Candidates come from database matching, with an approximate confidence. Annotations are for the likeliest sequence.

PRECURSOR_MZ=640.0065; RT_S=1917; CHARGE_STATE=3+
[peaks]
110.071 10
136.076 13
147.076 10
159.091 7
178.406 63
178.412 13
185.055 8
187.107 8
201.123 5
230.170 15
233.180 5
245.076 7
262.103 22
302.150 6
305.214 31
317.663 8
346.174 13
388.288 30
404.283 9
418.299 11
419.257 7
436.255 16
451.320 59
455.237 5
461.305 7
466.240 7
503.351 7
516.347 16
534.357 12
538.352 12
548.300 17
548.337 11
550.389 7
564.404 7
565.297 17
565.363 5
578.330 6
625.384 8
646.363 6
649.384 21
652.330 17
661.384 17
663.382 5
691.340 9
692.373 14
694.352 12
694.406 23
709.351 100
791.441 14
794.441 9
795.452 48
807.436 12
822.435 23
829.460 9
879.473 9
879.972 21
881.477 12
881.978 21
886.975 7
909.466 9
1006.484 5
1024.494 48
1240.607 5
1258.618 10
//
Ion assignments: 147.08 is y1 +Q; 262.10 is y2 +D; 694.41 is y3 +K[+304.2071]; 795.45 is y4 +T; 436.26 is b1 +[+304.2071]-M; 565.30 is b2 +E; 652.33 is b3 +S; 709.35 is b4 +G; 822.44 is b5 +L; 909.47 is b6 +S; 1024.49 is b7 +D; 245.08 is y2-17; 691.34 is b4-18; 1006.48 is b7-18; 794.44 is a5; 881.48 is a6; 649.38 is internal TK[+304.2071]D; 305.21 is tag ion
Peptide call: [+304.2071]-MESGLSDVTK[+304.2071]DQ
Confidence in the match: almost certain
Elemental formula: C68[13C]14H138N16[15N]4O29S
Precursor mass error: -1.8 ppm
Matched intensity: 43%
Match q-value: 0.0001
Protein match: Protein THEM6 (THEM6, Q8WUY1)
Residues: 197-208
Taxon: Homo sapiens
Observed mass: 1916.998 Da

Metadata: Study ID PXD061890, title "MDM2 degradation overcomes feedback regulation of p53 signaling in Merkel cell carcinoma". Organism of origin: Homo sapiens. Enzymatic digestion was performed using trypsin. Peptides were fragmented with HCD and the spectra were recorded on Orbitrap Fusion Lumos.